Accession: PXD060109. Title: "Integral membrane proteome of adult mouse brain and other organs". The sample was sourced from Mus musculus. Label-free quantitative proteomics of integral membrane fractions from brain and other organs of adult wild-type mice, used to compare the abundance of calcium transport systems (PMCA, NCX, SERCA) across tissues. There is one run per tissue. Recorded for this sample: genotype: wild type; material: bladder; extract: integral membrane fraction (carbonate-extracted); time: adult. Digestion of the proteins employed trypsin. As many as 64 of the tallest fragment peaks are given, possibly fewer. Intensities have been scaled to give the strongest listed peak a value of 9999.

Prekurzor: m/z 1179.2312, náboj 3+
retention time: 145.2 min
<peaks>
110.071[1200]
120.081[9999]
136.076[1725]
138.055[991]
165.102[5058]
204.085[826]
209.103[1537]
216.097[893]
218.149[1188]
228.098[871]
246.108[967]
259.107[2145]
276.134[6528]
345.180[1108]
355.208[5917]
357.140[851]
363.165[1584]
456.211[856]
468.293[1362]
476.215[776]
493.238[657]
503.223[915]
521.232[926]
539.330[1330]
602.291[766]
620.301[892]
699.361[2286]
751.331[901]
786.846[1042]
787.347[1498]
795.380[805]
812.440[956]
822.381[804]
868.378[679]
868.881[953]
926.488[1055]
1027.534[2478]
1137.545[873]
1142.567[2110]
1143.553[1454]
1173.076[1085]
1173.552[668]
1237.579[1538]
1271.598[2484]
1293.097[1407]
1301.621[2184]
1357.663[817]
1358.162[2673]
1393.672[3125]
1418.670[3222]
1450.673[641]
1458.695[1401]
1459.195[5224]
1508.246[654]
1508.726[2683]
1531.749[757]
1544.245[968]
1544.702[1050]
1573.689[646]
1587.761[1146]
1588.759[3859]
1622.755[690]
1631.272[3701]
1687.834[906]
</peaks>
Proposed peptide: FQSSAVMALQEASEAYLVGLFEDTNLC(+57.02)AIHAK and a sodium ion in place of a proton (+21.982 Da), position not fixed by the fragments (prob. 90%)
Observed mass: 3534.672 Da
Matched peaks:
m/z 218.149: y2
m/z 355.208: y3
m/z 468.293: y4
m/z 539.330: y5
m/z 699.361: y6
m/z 812.440: y7
m/z 926.488: y8
m/z 1027.534: y9
m/z 1142.567: y10
m/z 1271.598: y11
m/z 1418.670: y12
m/z 1531.749: y13
m/z 1588.759: y14
m/z 1687.834: y15
m/z 1357.663: y24^2
m/z 1458.695: y26^2
m/z 1508.246: y27^2
m/z 276.134: b2
m/z 363.165: b3
m/z 521.232: b5
m/z 620.301: b6
m/z 822.381: b8
m/z 259.107: b2-17
m/z 503.223: b5-18
m/z 602.291: b6-18
m/z 493.238: a5
m/z 1173.552: parent-17^3
m/z 209.103: internal HA
m/z 216.097: internal QS
m/z 228.098: internal SSA-18
m/z 246.108: internal SSA
m/z 110.071: imm. H
m/z 120.081: imm. F
m/z 136.076: imm. Y